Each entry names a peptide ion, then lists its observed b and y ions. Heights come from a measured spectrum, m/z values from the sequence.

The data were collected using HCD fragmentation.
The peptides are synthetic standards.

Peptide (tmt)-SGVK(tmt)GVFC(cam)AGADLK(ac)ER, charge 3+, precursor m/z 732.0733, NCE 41
• mass=175.119, height=71 = y1
• mass=304.162, height=10 = y2
• mass=317.202, height=14 = b1
• mass=374.224, height=20 = b2
• mass=415.779, height=11 = b4 2+
• mass=444.289, height=28 = b5 2+
• mass=473.292, height=22 = b3
• mass=474.267, height=8 = y3
• mass=493.824, height=35 = b6 2+
• mass=567.358, height=19 = b7 2+
• mass=587.351, height=100 = y4
• mass=647.373, height=18 = b8 2+
• mass=682.892, height=6 = b9 2+
• mass=702.378, height=7 = y5
• mass=711.402, height=13 = b10 2+
• mass=746.921, height=5 = b11 2+
• mass=773.415, height=3 = y6
• mass=804.434, height=39 = b12 2+
• mass=860.976, height=3 = b13 2+
• mass=861.464, height=5 = y13 2+
• mass=887.571, height=6 = b5
• mass=901.474, height=14 = y8
• mass=1010.551, height=4 = b15 2+
• mass=1061.504, height=15 = y9
• mass=1208.573, height=17 = y10
• mass=1307.641, height=3 = y11
• mass=1364.663, height=10 = y12

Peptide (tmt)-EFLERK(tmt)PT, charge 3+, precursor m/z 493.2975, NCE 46
• mass=217.118, height=45 = y2
• mass=359.213, height=100 = b1
• mass=365.742, height=6 = y4 2+
• mass=430.264, height=1 = y5 2+
• mass=452.758, height=13 = b5 2+
• mass=486.806, height=2 = y6 2+
• mass=506.281, height=79 = b2
• mass=560.340, height=4 = y7 2+
• mass=574.376, height=7 = y3
• mass=619.365, height=31 = b3
• mass=631.387, height=2 = b6 2+
• mass=748.408, height=20 = b4
• mass=904.509, height=12 = b5

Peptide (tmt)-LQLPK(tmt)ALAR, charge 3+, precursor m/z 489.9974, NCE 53
• mass=175.119, height=100 = y1
• mass=246.156, height=13 = y2
• mass=343.254, height=80 = b1
• mass=359.240, height=7 = y3
• mass=430.277, height=13 = y4
• mass=442.798, height=5 = y6 2+
• mass=471.313, height=93 = b2
• mass=519.857, height=13 = b5 2+
• mass=555.376, height=4 = b6 2+
• mass=584.397, height=26 = b3
• mass=681.450, height=2 = b4
• mass=884.588, height=8 = y6
• mass=997.672, height=1 = y7

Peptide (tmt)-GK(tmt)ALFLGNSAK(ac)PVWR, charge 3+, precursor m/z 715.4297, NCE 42
• mass=175.119, height=58 = y1
• mass=279.163, height=1 = y4 2+
• mass=287.192, height=6 = b1
• mass=322.728, height=15 = b2 2+
• mass=358.247, height=54 = b3 2+
• mass=361.198, height=16 = y2
• mass=364.216, height=1 = y5 2+
• mass=414.789, height=100 = b4 2+
• mass=460.267, height=4 = y3
• mass=488.323, height=73 = b5 2+
• mass=544.865, height=20 = b6 2+
• mass=557.319, height=50 = y4
• mass=573.376, height=19 = b7 2+
• mass=630.397, height=26 = b8 2+
• mass=644.450, height=11 = b2
• mass=673.913, height=18 = b9 2+
• mass=709.432, height=15 = b10 2+
• mass=727.425, height=11 = y5
• mass=794.485, height=5 = b11 2+
• mass=798.462, height=13 = y6
• mass=828.571, height=10 = b4
• mass=885.494, height=11 = y7
• mass=929.549, height=1 = y14 2+
• mass=975.639, height=7 = b5
• mass=985.585, height=4 = b14 2+
• mass=999.537, height=8 = y8
• mass=1056.558, height=32 = y9
• mass=1088.723, height=3 = b6
• mass=1145.745, height=2 = b7
• mass=1169.643, height=15 = y10
• mass=1259.788, height=2 = b8
• mass=1316.711, height=9 = y11
• mass=1346.820, height=1 = b9
• mass=1417.857, height=2 = b10
• mass=1429.795, height=4 = y12
• mass=1500.832, height=3 = y13

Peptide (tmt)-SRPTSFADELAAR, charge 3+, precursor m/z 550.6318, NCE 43
• mass=159.100, height=1 = y3 2+
• mass=175.119, height=72 = y1
• mass=237.155, height=9 = b2 2+
• mass=246.156, height=10 = y2
• mass=317.202, height=21 = b1
• mass=336.206, height=2 = b4 2+
• mass=379.722, height=5 = b5 2+
• mass=430.277, height=32 = y4
• mass=453.256, height=7 = b6 2+
• mass=473.303, height=4 = b2
• mass=488.774, height=10 = b7 2+
• mass=546.288, height=100 = b8 2+
• mass=559.320, height=45 = y5
• mass=589.296, height=3 = y11 2+
• mass=610.809, height=56 = b9 2+
• mass=667.351, height=12 = b10 2+
• mass=674.347, height=20 = y6
• mass=702.870, height=3 = b11 2+
• mass=738.388, height=3 = b12 2+
• mass=745.384, height=21 = y7
• mass=758.436, height=1 = b5
• mass=892.452, height=8 = y8
• mass=979.484, height=7 = y9
• mass=1080.532, height=3 = y10
• mass=1091.568, height=8 = b8
• mass=1177.585, height=9 = y11
• mass=1220.611, height=6 = b9

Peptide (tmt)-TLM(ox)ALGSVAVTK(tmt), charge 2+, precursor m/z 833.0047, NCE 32
• mass=331.218, height=58 = b1
• mass=376.276, height=75 = y1
• mass=444.302, height=58 = b2
• mass=477.323, height=83 = y2
• mass=576.392, height=33 = y3
• mass=591.337, height=25 = b3
• mass=647.429, height=58 = y4
• mass=662.374, height=25 = b4
• mass=746.497, height=33 = y5
• mass=775.459, height=33 = b5
• mass=890.551, height=100 = y7
• mass=919.512, height=17 = b7
• mass=1003.635, height=33 = y8
• mass=1018.580, height=17 = b8
• mass=1074.672, height=33 = y9
• mass=1089.618, height=17 = b9
• mass=1188.686, height=25 = b10
• mass=1221.707, height=8 = y10
• mass=1289.734, height=8 = b11

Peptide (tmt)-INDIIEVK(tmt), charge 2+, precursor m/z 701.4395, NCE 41
• mass=343.254, height=25 = b1
• mass=376.276, height=41 = y1
• mass=457.297, height=12 = b2
• mass=475.344, height=30 = y2
• mass=572.324, height=100 = b3
• mass=604.387, height=24 = y3
• mass=685.408, height=31 = b4
• mass=717.471, height=19 = y4
• mass=798.492, height=19 = b5
• mass=830.555, height=14 = y5
• mass=927.535, height=27 = b6
• mass=945.582, height=4 = y6
• mass=1026.603, height=7 = b7
• mass=1059.625, height=10 = y7

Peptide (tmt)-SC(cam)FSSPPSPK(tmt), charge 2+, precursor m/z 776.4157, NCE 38
• mass=317.202, height=23 = b1
• mass=376.276, height=14 = y1
• mass=377.737, height=10 = y5 2+
• mass=473.328, height=100 = y2
• mass=477.233, height=26 = b2
• mass=560.361, height=20 = y3
• mass=624.301, height=22 = b3
• mass=657.413, height=30 = y4
• mass=711.333, height=41 = b4
• mass=754.466, height=90 = y5
• mass=798.365, height=61 = b5
• mass=841.498, height=12 = y6
• mass=895.418, height=2 = b6
• mass=928.530, height=8 = y7
• mass=1075.599, height=3 = y8
• mass=1079.503, height=12 = b8
• mass=1235.629, height=2 = y9

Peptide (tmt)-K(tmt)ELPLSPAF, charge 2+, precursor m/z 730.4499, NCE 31
• mass=166.086, height=2 = y1
• mass=237.123, height=6 = y2
• mass=334.176, height=45 = y3
• mass=421.208, height=13 = y4
• mass=463.807, height=15 = b4 2+
• mass=520.349, height=48 = b5 2+
• mass=563.865, height=100 = b6 2+
• mass=587.428, height=6 = b1
• mass=612.392, height=8 = b7 2+
• mass=631.345, height=6 = y6
• mass=647.910, height=40 = b8 2+
• mass=716.471, height=14 = b2
• mass=744.429, height=1 = y7
• mass=829.555, height=22 = b3
• mass=926.608, height=3 = b4
• mass=1039.692, height=16 = b5
• mass=1126.724, height=30 = b6

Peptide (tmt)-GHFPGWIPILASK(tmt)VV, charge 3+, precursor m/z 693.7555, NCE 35
• mass=286.163, height=8 = b3 2+
• mass=287.192, height=3 = b1
• mass=334.690, height=7 = b4 2+
• mass=363.200, height=71 = b5 2+
• mass=424.251, height=32 = b2
• mass=456.240, height=75 = b6 2+
• mass=512.782, height=48 = b7 2+
• mass=528.355, height=9 = y8 2+
• mass=561.308, height=14 = b8 2+
• mass=571.319, height=100 = b3
• mass=574.413, height=16 = y3
• mass=617.850, height=2 = b9 2+
• mass=661.445, height=43 = y4
• mass=668.372, height=2 = b4
• mass=725.393, height=32 = b5
• mass=732.482, height=66 = y5
• mass=845.566, height=56 = y6
• mass=911.473, height=49 = b6
• mass=958.650, height=13 = y7
• mass=1024.557, height=33 = b7
• mass=1055.703, height=98 = y8
• mass=1168.787, height=2 = y9

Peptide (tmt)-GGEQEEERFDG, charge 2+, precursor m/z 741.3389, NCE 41
• mass=287.192, height=18 = b1
• mass=344.213, height=25 = b2
• mass=473.256, height=77 = b3
• mass=494.236, height=29 = y4
• mass=572.775, height=30 = b8 2+
• mass=601.314, height=91 = b4
• mass=623.278, height=59 = y5
• mass=703.823, height=55 = b10 2+
• mass=730.357, height=100 = b5
• mass=752.321, height=37 = y6
• mass=859.399, height=90 = b6
• mass=988.442, height=63 = b7
• mass=1009.422, height=28 = y8

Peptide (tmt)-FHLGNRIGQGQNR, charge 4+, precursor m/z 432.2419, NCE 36
• mass=175.119, height=16 = y1
• mass=257.652, height=18 = b2 2+
• mass=289.162, height=6 = y2
• mass=314.194, height=1 = b3 2+
• mass=318.854, height=2 = b6 3+
• mass=342.705, height=2 = b4 2+
• mass=375.556, height=1 = b8 3+
• mass=377.239, height=71 = b1
• mass=399.727, height=2 = b5 2+
• mass=417.220, height=3 = y3
• mass=418.242, height=1 = b9 3+
• mass=437.249, height=1 = b10 3+
• mass=450.576, height=2 = y12 3+
• mass=464.757, height=2 = y8 2+
• mass=474.242, height=16 = y4
• mass=477.777, height=2 = b6 2+
• mass=514.298, height=59 = b2
• mass=521.779, height=8 = y9 2+
• mass=550.289, height=100 = y10 2+
• mass=562.830, height=3 = b8 2+
• mass=602.300, height=4 = y5
• mass=606.831, height=42 = y11 2+
• mass=626.859, height=1 = b9 2+
• mass=655.370, height=4 = b10 2+
• mass=659.322, height=24 = y6
• mass=675.361, height=2 = y12 2+
• mass=772.406, height=13 = y7
• mass=798.446, height=1 = b5

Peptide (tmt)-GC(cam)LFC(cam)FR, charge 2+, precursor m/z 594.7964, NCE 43
• mass=175.119, height=100 = y1
• mass=287.192, height=19 = b1
• mass=322.187, height=19 = y2
• mass=447.222, height=86 = b2
• mass=482.218, height=12 = y3
• mass=560.306, height=81 = b3
• mass=707.375, height=54 = b4
• mass=742.370, height=12 = y5
• mass=867.405, height=8 = b5

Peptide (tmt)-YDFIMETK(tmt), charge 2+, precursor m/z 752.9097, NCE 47
• mass=376.276, height=17 = y1
• mass=393.234, height=18 = b1
• mass=477.323, height=13 = y2
• mass=508.260, height=100 = b2
• mass=606.366, height=5 = y3
• mass=655.329, height=25 = b3
• mass=737.406, height=5 = y4
• mass=768.413, height=8 = b4
• mass=850.491, height=1 = y5
• mass=899.453, height=3 = b5